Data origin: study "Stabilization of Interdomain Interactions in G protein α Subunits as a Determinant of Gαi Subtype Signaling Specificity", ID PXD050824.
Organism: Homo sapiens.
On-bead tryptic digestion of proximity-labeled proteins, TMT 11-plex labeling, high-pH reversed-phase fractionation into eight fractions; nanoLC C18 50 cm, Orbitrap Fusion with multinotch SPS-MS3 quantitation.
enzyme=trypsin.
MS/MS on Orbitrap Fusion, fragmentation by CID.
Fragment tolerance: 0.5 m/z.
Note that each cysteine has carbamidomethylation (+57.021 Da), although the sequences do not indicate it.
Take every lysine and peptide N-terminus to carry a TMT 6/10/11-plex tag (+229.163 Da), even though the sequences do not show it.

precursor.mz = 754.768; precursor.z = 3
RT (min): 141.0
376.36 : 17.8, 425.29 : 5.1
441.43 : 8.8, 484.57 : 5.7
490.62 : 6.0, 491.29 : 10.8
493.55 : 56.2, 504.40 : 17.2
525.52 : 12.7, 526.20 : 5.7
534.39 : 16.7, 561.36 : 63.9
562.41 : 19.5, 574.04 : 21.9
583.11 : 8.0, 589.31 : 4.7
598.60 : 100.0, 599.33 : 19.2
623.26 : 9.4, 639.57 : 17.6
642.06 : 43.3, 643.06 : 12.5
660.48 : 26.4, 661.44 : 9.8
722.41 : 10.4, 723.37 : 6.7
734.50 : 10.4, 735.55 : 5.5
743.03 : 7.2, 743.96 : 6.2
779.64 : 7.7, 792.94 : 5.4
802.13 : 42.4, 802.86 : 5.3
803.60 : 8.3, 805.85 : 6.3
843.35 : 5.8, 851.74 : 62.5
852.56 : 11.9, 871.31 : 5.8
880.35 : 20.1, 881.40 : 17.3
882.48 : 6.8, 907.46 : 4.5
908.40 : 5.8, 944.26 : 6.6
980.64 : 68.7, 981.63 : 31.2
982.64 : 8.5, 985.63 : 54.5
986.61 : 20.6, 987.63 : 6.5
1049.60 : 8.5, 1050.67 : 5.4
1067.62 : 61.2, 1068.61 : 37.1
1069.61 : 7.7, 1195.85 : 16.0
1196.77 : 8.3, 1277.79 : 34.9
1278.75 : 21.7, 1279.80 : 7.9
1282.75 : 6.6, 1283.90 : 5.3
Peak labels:
376.36,y1
441.43,b5(2+)
493.55,y7(2+)
504.40,y2
534.39,b7(2+)
561.36,y3
562.41,y3 13C
574.04,b8-H2O(2+)
583.11,b8(2+)
598.60,y9(2+)
639.57,b9(2+)
642.06,y10(2+)
660.48,y4
661.44,y4 13C
734.50,b4
735.55,b4 13C
802.13,b12(2+)
851.74,b13(2+)
880.35,b14(2+)
944.26,b15(2+)
980.64,b6
981.63,b6 13C
985.63,y7
986.61,y7 13C
1049.60,b7-H2O
1067.62,b7
1068.61,b7 13C
1195.85,y9
1196.77,y9 13C
1277.79,b9
1278.75,b9 13C
1282.75,y10
1283.90,y10 13C
Hits:
- NYLNFVSPLPDIVGQK - 0.99
Modifications: only the fixed ones; Molecular formula: C100[13C]8H170N22[15N]2O28; Theoretical neutral mass: 2261.2825 Da; Share of listed intensity explained: 79%; Bond coverage: 10 of 15; Taxon: Homo sapiens; Measured neutral mass: 2261.282 Da; Stretches of unproven order: N1-N4, P10-I12